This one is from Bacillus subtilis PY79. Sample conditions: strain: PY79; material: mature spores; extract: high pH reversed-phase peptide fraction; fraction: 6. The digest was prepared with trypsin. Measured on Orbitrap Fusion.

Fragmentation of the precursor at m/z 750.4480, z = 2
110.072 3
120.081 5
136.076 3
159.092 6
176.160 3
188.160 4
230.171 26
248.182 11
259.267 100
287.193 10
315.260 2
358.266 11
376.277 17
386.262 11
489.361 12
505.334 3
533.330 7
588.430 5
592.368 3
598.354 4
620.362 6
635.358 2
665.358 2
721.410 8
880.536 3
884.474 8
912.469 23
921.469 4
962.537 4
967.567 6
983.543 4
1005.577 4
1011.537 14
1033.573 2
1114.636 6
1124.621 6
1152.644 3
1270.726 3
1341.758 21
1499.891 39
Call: (+229.16)-GVFSEYVLK(+229.16) - 99%
Mods: a TMT 6/10/11-plex tag on the N-terminus and a TMT 6/10/11-plex tag on K9
Chemical formula: C66[13C]8H116N12[15N]2O18
Calculated mass: 1498.8801 Da
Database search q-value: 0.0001
Protein: Peptidoglycan-N-acetylmuramic acid deacetylase PdaA (pdaA, O34928)
Taxon: Bacillus subtilis
Observed mass: 1498.881 Da
Order not fixed by the main ion series: E5-Y6
Assigned peaks:
imm F	120.081
imm Y	136.076
cleaved tag	230.171
b1	287.193
a2	358.266
y1	376.277
b2	386.262
y2	489.361
a3	505.334
b3	533.330
y3	588.430
a4	592.368
y8-H2O^2	598.354
b4	620.362
y5	880.536
a6	884.474
b6	912.469
y6	967.567
a7	983.543
b7	1011.537
y7	1114.636
b8	1124.621
p	1499.891